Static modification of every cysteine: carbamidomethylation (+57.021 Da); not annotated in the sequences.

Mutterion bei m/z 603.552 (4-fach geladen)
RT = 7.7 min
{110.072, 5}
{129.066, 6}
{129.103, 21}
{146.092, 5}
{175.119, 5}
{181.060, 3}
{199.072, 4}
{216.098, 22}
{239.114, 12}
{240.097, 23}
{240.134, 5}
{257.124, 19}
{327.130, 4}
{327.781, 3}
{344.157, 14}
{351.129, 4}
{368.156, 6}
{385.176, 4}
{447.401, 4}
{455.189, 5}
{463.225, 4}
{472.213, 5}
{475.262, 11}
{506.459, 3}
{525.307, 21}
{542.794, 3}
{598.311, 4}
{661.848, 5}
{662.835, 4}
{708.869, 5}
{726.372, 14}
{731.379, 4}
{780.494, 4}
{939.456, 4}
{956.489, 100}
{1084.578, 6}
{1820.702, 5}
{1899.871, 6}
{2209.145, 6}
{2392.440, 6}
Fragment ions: 956.489 [y8]; 216.098 [b2]; 257.124 [internal QQ]; 344.157 [b3]; 726.372 [y12-NH3 2+]; 475.262 [y4]; 1084.578 [y9]; 661.848 [y11-H2O 2+]; 175.119 [y1]; 472.213 [b4]; 455.189 [b4-NH3]; 327.130 [b3-NH3]; 199.072 [b2-NH3]; 598.311 [y10-NH3 2+]; 939.456 [y8-NH3]; 731.379 [y6]; 542.794 [y9 2+]
Peptide candidates:
#1 SQQQSQQQQQQKPQQQSNVR, probability 0.90
Elemental formula: C95H159N37O37; Monoisotopic mass: 2410.1698 Da; Share of listed intensity explained: 58%; From protein: BAG domain-containing protein Samui isoform X1 (727486, A0A7M7G2Y8); Residues: 250-269; Protein's organism: Apis mellifera; Precursor neutral mass: 2410.179 Da

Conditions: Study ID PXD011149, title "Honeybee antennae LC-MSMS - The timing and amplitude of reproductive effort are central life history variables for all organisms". Taxonomy: Apis mellifera. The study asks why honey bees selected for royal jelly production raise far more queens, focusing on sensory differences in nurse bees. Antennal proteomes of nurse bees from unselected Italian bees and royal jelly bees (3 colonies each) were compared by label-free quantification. The digest was prepared with trypsin. Spectrometer: Q Exactive.